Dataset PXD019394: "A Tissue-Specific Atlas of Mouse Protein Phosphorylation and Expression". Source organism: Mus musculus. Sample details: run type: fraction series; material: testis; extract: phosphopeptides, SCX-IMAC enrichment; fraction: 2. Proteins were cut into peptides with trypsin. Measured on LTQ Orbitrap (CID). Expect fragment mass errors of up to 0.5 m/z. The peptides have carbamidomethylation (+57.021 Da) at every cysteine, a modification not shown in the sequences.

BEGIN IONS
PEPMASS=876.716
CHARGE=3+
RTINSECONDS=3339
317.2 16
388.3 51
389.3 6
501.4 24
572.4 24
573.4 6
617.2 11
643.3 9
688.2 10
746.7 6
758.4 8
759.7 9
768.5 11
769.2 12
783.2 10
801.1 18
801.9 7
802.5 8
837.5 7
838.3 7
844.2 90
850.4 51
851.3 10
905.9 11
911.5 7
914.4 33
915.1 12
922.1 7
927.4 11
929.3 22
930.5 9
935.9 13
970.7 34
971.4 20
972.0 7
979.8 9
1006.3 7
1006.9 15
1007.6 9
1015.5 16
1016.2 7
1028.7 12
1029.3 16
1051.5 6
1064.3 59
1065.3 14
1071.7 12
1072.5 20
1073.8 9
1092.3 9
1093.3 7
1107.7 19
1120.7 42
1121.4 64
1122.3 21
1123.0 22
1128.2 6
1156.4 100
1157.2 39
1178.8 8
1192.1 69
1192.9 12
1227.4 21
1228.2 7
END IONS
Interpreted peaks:
317.2 → y(3) +AAR
388.3 → y(4) +A
501.4 → y(5) +L
572.4 → y(6) +A
643.3 → y(7) +A
758.4 → y(8) +D
769.2 → y(14)²⁺
850.4 → y(15)²⁺ +Y
914.4 → y(16)²⁺ +Q
970.7 → y(17)²⁺ +L
1006.9 → y(18)²⁺ +A
617.2 → b(6)
935.9 → b(16)²⁺
1064.3 → b(19)²⁺ +DAA
1121.4 → b(20)²⁺ +L
1156.4 → b(21)²⁺ +A
1192.1 → b(22)²⁺ +A
1227.4 → b(23)²⁺ +A
922.1 → y(17)-H3PO4²⁺
911.5 → b(9)-H2O
979.8 → b(18)-H3PO4²⁺
1015.5 → b(19)-H3PO4²⁺
1107.7 → b(21)-H3PO4²⁺
1178.8 → b(23)-H3PO4²⁺
844.2 → precursor-H3PO4³⁺
389.3 → y(4) 13C
573.4 → y(6) 13C
Candidates: {"LSAITMALQYGS(ph)ES(ph)EEDAALAAAR": 0.80, "LSAITMALQY(ph)GSES(ph)EEDAALAAAR": 0.10, "LSAITMALQY(ph)GS(ph)ESEEDAALAAAR": 0.10}
Protein match: Protein polybromo-1 (Pbrm1, Q8BSQ9); Species: Mus musculus; Neutral mass: 2627.126 Da